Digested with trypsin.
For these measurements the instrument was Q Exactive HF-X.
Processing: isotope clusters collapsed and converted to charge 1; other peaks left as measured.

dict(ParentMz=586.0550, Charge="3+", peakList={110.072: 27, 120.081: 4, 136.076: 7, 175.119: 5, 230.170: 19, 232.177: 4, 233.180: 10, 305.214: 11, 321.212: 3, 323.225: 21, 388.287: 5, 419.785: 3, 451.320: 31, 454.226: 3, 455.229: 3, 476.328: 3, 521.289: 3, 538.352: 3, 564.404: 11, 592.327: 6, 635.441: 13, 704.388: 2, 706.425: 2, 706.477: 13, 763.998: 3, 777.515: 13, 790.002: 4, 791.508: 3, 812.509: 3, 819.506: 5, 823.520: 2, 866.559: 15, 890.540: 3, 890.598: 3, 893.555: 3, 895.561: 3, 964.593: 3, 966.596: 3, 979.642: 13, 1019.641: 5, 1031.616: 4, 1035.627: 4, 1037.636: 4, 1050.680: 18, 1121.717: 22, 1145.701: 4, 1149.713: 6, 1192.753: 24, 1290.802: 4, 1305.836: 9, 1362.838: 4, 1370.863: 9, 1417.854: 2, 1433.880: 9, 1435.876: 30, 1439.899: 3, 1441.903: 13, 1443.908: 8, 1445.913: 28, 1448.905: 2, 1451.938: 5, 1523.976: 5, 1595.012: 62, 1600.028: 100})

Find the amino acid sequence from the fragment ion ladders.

Taking the precursor at m/z 586.0550 with its charge of 3+, we get a neutral mass of 1755.143 Da.

y series from the C-terminal end, starting value H2O + H+ (19.018):
y1 451.320: +432.302 = K(+304.21)
y2 564.404: +113.084 = L/I
y3 635.441: +71.037 = A
y4 706.477: +71.036 = A
y5 777.515: +71.038 = A
y6 890.598: +113.083 = L/I
y7 1019.641: +129.043 = E
Spacing between the final y ion and MH+: 736.51 = K(+304.21) with the terminal +304.21

Here is the b series, read from the N-terminus and starting from a proton (1.007):
b2 866.559: +865.552 = maybe E + K(+304.21), after taking off the terminal +304.21; order not shown
b3 979.642: +113.083 = L/I
b4 1050.680: +71.038 = A
b5 1121.717: +71.037 = A
b6 1192.753: +71.036 = A
b7 1305.836: +113.083 = L/I
Interval from the last b ion to the full peptide (MH+ less H2O): 432.30 = K(+304.21)

Matched peptide: (tmtpro)-K(tmtpro)ELAAALK(tmtpro). Calculated mass: 1755.144 Da. The mass differences alone cannot distinguish L from I.

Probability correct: 99%
Annotated peaks: 451.320 [y1 +K(tmtpro)], 564.404 [y2 +L], 635.441 [y3 +A], 706.477 [y4 +A], 777.515 [y5 +A], 890.598 [y6 +L], 1019.641 [y7 +E], 866.559 [b2 +(tmtpro)-K(tmtpro)E], 979.642 [b3 +L], 1050.680 [b4 +A], 1121.717 [b5 +A], 1192.753 [b6 +A], 1305.836 [b7 +L], 305.214 [whole tag]